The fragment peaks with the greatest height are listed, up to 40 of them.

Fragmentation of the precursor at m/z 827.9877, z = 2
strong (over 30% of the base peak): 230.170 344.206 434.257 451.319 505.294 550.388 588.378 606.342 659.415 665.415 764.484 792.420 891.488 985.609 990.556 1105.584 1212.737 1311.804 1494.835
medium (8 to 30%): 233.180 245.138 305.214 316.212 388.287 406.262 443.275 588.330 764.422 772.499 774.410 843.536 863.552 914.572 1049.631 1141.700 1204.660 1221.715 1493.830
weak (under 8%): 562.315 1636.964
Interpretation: [+304.2071]-EATWVVDVK[+304.2071]
Match confidence: very strong, 99%
Competing matches: none found
Calculated mass: 1653.9587 Da | Matched intensity: 59% | Bond coverage: 8 of 8 | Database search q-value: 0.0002 | From protein: Sterol carrier protein 2 (Scp2, P32020) | Residues: 471-479 | Taxon: Mus musculus | Neutral mass: 1653.961 Da | Order not shown by the fragments: none
Peak identities:
tag ion: 305.21
a1: 406.26
b1: 434.26
y1: 451.32
b2: 505.29
y2: 550.39
b3-H2O: 588.33
b3: 606.34
y3: 665.42
a4: 764.42
y4: 764.48
b4-H2O: 774.41
b4: 792.42
y5: 863.55
b5: 891.49
b6: 990.56
y6: 1049.63
b7: 1105.58
b8: 1204.66
y8: 1221.72

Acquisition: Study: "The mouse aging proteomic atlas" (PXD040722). The sample was obtained from Mus musculus. Recorded for this sample: strain: C57BL/6J; genotype: wild type; mixed in run: ages 6, 15, 24 and 30 months. Proteolytic enzyme: trypsin. The instrument in this experiment was Orbitrap Fusion Lumos.